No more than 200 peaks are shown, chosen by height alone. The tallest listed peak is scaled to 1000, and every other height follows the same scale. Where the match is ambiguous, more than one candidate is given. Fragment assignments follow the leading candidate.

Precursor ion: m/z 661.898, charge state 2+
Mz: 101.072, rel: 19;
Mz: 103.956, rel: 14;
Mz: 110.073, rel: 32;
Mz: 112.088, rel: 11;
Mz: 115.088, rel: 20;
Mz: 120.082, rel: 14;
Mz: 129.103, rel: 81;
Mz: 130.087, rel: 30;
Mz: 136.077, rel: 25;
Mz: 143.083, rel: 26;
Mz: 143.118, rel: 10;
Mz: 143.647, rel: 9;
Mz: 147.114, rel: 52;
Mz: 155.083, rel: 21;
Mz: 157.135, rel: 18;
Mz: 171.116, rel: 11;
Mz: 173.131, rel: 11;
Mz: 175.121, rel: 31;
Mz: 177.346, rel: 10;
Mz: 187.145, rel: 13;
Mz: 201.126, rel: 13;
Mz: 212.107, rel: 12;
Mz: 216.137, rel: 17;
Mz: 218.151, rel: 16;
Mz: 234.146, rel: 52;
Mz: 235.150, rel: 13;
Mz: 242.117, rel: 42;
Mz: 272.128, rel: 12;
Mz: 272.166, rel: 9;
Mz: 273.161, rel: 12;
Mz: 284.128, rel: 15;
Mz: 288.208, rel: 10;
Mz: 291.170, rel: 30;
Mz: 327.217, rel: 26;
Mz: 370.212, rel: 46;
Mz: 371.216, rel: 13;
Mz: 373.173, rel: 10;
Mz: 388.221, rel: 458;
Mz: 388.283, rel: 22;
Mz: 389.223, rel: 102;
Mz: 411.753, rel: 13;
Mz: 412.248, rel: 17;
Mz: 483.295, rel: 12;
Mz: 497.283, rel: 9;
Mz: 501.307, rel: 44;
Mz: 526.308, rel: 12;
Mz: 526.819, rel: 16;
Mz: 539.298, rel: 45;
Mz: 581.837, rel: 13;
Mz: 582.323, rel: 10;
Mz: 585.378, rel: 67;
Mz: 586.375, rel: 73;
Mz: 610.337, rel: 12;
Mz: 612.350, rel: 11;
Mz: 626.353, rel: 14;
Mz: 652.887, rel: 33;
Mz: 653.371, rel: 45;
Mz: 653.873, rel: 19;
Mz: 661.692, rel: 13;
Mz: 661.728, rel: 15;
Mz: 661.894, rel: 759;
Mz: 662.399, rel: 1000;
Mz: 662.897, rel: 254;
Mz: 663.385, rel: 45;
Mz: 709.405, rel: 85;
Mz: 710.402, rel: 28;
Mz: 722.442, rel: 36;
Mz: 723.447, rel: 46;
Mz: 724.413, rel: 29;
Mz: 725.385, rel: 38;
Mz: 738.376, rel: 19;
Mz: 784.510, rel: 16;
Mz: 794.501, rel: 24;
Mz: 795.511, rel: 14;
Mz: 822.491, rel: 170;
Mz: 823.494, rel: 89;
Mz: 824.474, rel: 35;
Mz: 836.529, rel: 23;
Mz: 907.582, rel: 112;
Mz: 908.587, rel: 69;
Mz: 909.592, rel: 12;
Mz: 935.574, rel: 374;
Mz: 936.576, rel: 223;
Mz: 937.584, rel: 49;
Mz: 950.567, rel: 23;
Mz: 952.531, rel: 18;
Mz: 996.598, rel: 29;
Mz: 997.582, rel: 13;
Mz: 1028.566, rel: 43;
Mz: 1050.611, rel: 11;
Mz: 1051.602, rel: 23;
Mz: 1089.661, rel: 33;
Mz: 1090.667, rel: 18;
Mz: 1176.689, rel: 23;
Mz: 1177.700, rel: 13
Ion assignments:
y1: 147.114
y2: 234.146
y3: 291.170
y4: 388.221
y5: 501.307
y8: 784.510
y10: 996.598
b2: 171.116
b3: 327.217
b5: 539.298
b6: 610.337
b7: 709.405
b8: 822.491
b8^2+: 411.753
b9: 935.574
b11: 1089.661
b12: 1176.689
y1-H2O: 129.103
y1-NH3: 130.087
y2-H2O: 216.137
y3-H2O: 273.161
y4-H2O: 370.212
y5-H2O: 483.295
a2: 143.118
a8: 794.501
a9: 907.582
precursor-H2O^2+: 652.887
internal PG: 155.083
internal PGS: 242.117
internal PDA: 284.128
imm. R-NH3: 112.088
y2 iso1: 235.150
y4-H2O iso1: 371.216
y4 iso1: 389.223
b7 iso1: 710.402
a8 iso1: 795.511
b8 iso1: 823.494
a9 iso1: 908.587
a9 iso2: 909.592
b9 iso1: 936.576
b9 iso2: 937.584
b11 iso1: 1090.667
b12 iso1: 1177.700
Sequence: LGRPDAVLLPGSK (very strong, 99%)
Mods: none
Formula: C59H103N17O17
Explained intensity: 45%
Cleavages seen: 10 of 12
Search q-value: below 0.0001
Protein: Cobyric acid synthase (cobQ, A0A4P6HPK2)
Location: 661-673
Observed mass: 1321.781 Da
Stretches of unproven order: L1-G2, P4-D5

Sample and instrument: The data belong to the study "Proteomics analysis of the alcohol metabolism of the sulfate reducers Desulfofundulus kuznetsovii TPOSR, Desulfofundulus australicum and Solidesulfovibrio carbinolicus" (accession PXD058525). Sample details: material: cells; genotype: wild type; treatment: electron donor: methanol; dose: 20 mM; medium: sulfate basal medium with cobalt and vitamin B12; time: mid-exponential phase. Digestion of the proteins employed trypsin. Spectra were recorded on Orbitrap Exploris 480 using HCD fragmentation.